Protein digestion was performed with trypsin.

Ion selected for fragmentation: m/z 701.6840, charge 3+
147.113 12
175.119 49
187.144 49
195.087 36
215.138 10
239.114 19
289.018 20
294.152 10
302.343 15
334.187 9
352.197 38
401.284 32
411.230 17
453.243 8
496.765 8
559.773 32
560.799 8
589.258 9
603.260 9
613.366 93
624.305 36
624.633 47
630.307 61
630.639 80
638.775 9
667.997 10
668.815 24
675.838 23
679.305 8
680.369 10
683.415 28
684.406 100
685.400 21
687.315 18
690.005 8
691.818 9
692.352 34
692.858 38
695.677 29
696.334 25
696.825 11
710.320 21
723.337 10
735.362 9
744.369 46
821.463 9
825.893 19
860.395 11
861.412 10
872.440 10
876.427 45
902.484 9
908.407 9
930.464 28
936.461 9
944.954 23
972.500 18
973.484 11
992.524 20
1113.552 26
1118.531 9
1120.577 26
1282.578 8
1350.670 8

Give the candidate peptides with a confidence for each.
TIHTYHTEGAGGGHAPDIIR
How sure: 99%

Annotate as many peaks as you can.
175.12 = y1; 187.14 = a2; 195.09 = internal GH; 215.14 = b2; 239.11 = internal HT; 334.19 = b3-H2O; 352.20 = b3; 401.28 = y3; 411.23 = y7²⁺; 453.24 = b4; 496.77 = y10²⁺; 560.80 = y12²⁺; 613.37 = y5; 630.31 = y18³⁺; 630.64 = y18³⁺ M+1; 668.00 = y19³⁺; 675.84 = y14²⁺; 684.41 = y6; 695.68 = precursor-H2O³⁺; 710.32 = b14²⁺; 735.36 = b6-H2O; 744.37 = y15²⁺; 821.46 = y7; 825.89 = y16²⁺; 876.43 = y17²⁺; 908.41 = b18²⁺; 944.95 = y18²⁺; 992.52 = y10; 1120.58 = y12; 1282.58 = b13; 1350.67 = y14